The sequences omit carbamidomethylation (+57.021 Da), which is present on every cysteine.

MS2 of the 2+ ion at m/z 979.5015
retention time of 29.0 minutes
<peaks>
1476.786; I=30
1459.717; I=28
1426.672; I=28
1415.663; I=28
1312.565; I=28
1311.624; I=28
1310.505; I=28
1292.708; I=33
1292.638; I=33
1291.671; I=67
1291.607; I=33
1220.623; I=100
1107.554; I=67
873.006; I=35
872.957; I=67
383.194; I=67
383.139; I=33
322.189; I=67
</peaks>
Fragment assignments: y2 322.189; y9 1107.554; y10 1220.623; y11 1291.671; b4 383.194; y13-NH3 1459.717
Top hit: DVPAVNAAIENNDTLVFR, probability 90%
Elemental formula: C85H136N24O29 | Theoretical neutral mass: 1956.9905 Da | Precursor error: -1.1 ppm | Bonds covered: 5 of 17 | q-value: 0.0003 | Residues the ladder does not order: D1-A4, V5-A7, E10-V16, F17-R18

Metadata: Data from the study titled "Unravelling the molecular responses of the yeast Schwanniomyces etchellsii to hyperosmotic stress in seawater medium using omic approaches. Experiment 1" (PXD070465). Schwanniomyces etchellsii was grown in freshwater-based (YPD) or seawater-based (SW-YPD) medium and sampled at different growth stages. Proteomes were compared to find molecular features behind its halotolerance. The sample: organism: Schwanniomyces etchellsii; strain: CECT 11406; material: yeast cells. The enzyme used for digestion was trypsin. The mass spectrometer used for acquisition was TripleTOF 6600+.